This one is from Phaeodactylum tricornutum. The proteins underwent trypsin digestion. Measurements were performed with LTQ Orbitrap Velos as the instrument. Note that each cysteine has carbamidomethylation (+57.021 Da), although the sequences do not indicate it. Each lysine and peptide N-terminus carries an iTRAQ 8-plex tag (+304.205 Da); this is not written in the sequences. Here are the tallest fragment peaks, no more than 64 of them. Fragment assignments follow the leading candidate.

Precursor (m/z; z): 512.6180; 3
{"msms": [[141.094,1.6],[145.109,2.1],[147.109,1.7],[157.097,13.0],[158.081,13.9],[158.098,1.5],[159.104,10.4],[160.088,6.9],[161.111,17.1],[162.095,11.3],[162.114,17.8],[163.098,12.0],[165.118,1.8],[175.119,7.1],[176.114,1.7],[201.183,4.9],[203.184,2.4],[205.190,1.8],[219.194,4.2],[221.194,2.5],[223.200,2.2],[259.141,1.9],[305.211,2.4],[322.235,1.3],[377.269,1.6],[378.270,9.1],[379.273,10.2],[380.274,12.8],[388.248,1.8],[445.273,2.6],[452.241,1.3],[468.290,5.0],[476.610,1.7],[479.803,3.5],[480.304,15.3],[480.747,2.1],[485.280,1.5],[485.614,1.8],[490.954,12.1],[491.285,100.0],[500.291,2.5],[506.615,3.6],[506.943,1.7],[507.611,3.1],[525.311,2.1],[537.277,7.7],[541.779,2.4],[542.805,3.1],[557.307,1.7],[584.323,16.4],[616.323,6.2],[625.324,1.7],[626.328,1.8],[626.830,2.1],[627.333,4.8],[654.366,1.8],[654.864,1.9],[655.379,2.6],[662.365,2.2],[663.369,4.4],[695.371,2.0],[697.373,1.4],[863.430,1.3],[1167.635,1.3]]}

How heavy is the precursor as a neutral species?
With 1.00728 as the proton mass, (m/z − 1.00728) × 3 = 1534.832 Da.

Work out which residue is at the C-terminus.
Arginine, symbol R.

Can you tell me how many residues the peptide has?
Length: 7 residues.

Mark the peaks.
175.12 → y1 +R
537.28 → y4 +NFT
542.81 → y6^2 +KD
452.24 → b1 +M(ox)
500.29 → b3^2 +KD
557.31 → b4^2 +N
259.14 → y2-NH3
491.29 → b3-H2O^2
506.62 → precursor-H2O^3
506.94 → precursor-NH3^3
305.21 → intact tag

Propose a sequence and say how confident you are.
M(ox)KDNFTR
Probability correct: 95%
Could also be: none in contention